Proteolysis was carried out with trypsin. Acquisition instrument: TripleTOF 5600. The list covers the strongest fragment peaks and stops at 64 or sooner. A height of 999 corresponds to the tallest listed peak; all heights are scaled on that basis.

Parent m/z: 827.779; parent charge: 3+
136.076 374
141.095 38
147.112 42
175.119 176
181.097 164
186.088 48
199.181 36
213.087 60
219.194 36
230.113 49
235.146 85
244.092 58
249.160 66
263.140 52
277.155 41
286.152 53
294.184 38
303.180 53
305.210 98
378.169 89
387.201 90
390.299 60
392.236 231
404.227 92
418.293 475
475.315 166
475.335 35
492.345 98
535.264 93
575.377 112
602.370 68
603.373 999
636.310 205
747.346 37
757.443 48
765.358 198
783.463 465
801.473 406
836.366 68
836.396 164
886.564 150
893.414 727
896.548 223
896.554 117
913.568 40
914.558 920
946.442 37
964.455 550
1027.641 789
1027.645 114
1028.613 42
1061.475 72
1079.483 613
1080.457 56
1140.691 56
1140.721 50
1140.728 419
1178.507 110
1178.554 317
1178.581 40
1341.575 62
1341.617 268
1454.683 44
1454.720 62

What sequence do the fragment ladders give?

The precursor has m/z 827.779 and charge 3+, which gives a neutral mass of 2480.315 Da.

y series, read from the C-terminus, beginning at water plus a proton (19.018):
y1 175.119: +156.101 = R
y2 303.180: +128.061 = Q
y3 404.227: +101.047 = T
y4 535.264: +131.037 = M
y5 636.310: +101.046 = T
y6 765.358: +129.048 = E
y7 836.396: +71.038 = A
y8 893.414: +57.018 = G
y9 964.455: +71.041 = A
y10 1079.483: +115.028 = D
y11 1178.554: +99.071 = V
y12 1341.617: +163.063 = Y
y13 1454.683: +113.066 = L/I
Remainder from the last y ion to MH+: 1026.64 = a gap (residues unknown)

b fragments, read from the N-terminus, starting with one proton (1.007):
b1 418.293: +417.286 = L/I with the terminal +304.21
b2 475.315: +57.022 = G
b3 603.373: +128.058 = Q
b5 801.473: +198.100 = tentatively P + T, order unknown
b6 914.558: +113.085 = L/I
b7 1027.645: +113.087 = L/I
b8 1140.728: +113.083 = L/I

Reading, N- to C-terminus: (+304.21)-LGQ[gap 198.100]LLLYVDAGAETMTQR (unresolved stretches are given as masses). Each L may be isoleucine.

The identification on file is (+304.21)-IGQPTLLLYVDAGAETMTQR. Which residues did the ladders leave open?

198.100 = PT (calculated 198.100)
The whole peptide comes to 2480.325 Da, against 2480.315 measured.

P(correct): 0.99
Explained peaks: y1 175.119, y2 303.180, y3 404.227, y4 535.264, y5 636.310, y6 765.358, y7 836.396, y8 893.414, y9 964.455, y10 1079.483, y11 1178.554, y12 1341.617, y13 1454.683, b1 418.293, b2 475.315, b3 603.373, b5 801.473, b6 914.558, b7 1027.645, b8 1140.728, y2-NH3 286.152, y3-NH3 387.201, y6-H2O 747.346, y9-H2O 946.442, y10-H2O 1061.475, b5-H2O 783.463, b6-H2O 896.548, a1 390.299, a3 575.377, a6 886.564, internal GQ 186.088, internal TQ 230.113, internal YV-CO 235.146, internal DAG 244.092, internal LY-CO 249.160, internal YV 263.140, internal LY 277.155, internal YVD 378.169, imm Y 136.076